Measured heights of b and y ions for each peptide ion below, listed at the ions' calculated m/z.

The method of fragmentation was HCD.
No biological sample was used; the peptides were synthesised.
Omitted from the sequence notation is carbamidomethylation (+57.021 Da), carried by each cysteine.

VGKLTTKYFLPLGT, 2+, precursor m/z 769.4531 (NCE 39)
120.066 21 y1
157.097 13 b2
177.087 20 y2
285.192 39 b3
290.171 18 y3
387.224 100 y4
398.276 94 b4
446.269 4 b8(2+)
499.324 21 b5
500.308 16 y5
519.803 2 b9(2+)
576.345 3 b10(2+)
600.372 15 b6
624.871 3 b11(2+)
728.466 14 b7
891.530 11 b8
1038.598 11 b9
1039.582 5 y9
1151.682 13 b10

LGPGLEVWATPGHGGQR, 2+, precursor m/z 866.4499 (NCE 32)
171.113 3 b2
175.119 6 y1
268.166 13 b3
303.178 1 y2
325.187 16 b4
360.199 4 y3
405.204 1 y8(2+)
417.220 14 y4
438.271 10 b5
533.763 1 y10(2+)
554.279 8 y5
567.314 12 b6
583.297 2 y11(2+)
611.301 5 y6
647.818 2 y12(2+)
666.382 11 b7
704.360 1 y13(2+)
708.354 100 y7
781.397 17 y15(2+)
809.401 47 y8
809.908 5 y16(2+)
852.461 4 b8
880.438 70 y9
923.499 4 b9
1024.546 3 b10
1066.518 95 y10
1165.586 43 y11
1294.629 30 y12
1315.679 1 b13
1407.713 4 y13
1464.734 5 y14
1561.787 1 y15

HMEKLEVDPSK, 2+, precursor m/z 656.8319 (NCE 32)
147.113 15 y1
234.145 16 y2
269.107 37 b2
331.198 100 y3
384.689 1 b6(2+)
398.149 8 b3
434.223 2 b7(2+)
446.225 10 y4
458.261 2 y8(2+)
491.737 7 b8(2+)
526.244 7 b4
540.263 3 b9(2+)
545.293 6 y5
583.779 6 b10(2+)
588.302 5 y10(2+)
639.328 8 b5
674.336 6 y6
768.371 9 b6
787.420 8 y7
867.439 7 b7
915.515 7 y8
982.466 46 b8
1044.557 23 y9
1166.551 1 b10
1175.598 11 y10

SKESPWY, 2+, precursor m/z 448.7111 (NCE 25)
182.081 100 y1
216.134 13 b2
265.134 3 b5(2+)
345.177 5 b3
358.174 14 b6(2+)
368.160 7 y2
432.209 17 b4
465.213 16 y3
529.262 20 b5
552.245 2 y4
681.288 1 y5
715.341 50 b6
809.383 3 y6